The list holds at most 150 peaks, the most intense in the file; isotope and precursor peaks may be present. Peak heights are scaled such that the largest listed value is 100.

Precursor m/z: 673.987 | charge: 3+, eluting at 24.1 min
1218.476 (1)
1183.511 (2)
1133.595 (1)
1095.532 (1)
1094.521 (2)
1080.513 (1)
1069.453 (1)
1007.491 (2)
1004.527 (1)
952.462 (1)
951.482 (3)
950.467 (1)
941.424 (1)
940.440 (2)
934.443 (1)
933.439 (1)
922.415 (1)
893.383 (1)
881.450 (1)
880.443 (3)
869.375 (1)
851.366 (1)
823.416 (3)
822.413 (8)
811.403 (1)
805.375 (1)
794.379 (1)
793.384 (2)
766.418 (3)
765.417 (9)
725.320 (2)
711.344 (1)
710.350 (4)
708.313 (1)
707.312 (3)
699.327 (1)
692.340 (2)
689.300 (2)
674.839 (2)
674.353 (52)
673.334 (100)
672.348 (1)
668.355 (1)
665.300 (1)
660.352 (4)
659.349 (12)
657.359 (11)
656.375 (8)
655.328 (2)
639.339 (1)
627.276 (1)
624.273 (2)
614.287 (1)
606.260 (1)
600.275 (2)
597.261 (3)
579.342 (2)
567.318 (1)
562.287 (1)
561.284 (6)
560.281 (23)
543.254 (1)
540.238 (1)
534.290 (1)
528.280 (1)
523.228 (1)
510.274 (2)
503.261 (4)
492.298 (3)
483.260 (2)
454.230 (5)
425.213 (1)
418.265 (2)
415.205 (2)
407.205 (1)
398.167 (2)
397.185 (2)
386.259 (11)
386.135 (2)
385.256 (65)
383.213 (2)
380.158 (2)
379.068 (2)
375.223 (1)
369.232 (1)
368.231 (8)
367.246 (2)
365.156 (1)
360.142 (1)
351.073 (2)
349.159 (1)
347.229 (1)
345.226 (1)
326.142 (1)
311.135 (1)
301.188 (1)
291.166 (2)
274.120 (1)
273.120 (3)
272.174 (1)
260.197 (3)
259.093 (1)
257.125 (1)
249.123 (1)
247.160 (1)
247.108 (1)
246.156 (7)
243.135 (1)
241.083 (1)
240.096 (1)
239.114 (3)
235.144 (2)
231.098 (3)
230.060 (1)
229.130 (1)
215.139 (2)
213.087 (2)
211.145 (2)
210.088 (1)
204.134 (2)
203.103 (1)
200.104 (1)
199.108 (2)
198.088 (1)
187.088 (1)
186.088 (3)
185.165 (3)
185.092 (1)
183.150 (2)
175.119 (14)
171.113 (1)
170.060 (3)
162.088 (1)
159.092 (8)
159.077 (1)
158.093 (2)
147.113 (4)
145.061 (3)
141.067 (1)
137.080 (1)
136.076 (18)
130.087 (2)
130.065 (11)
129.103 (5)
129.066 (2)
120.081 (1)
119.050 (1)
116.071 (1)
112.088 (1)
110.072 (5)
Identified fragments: immonium H 110.07; y(1)-H2O 129.10; y(1)-NH3 130.09; immonium Y 136.08; immonium Y 13C 137.08; y(1) 147.11; y(2) 204.13; b(2) 239.11; y(3) 291.17; b(3) 326.14; TEE internal 360.14; y(7)²⁺ 383.21; b(4)-H2O 407.21; b(4) 425.21; y(4) 454.23; b(5) 540.24; PTIYS internal 562.29; y(5) 567.32; b(6) 597.26; y(6) 668.36; b(7)-H2O 692.34; b(7) 710.35; y(7) 765.42; y(7) 13C 766.42; b(8)-H2O 793.38; b(8) 811.40; y(8) 880.44; y(8) 13C 881.45; b(9) 940.44; y(9) 951.48; y(10) 1080.51
Candidate: THSVN[Deamidated]GITEEADPTIYSGK
Confidence: fairly confident, 95%
Other candidates: none
Explained intensity: 16%
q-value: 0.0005
Residues whose order the peaks leave open: T1-H2

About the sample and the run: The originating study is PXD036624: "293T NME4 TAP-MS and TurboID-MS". The sample comes from Homo sapiens. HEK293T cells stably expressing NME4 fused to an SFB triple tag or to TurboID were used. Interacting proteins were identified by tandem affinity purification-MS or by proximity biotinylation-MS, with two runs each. Peptides were generated by digestion with trypsin. Note that the data were acquired on Q Exactive HF with HCD fragmentation.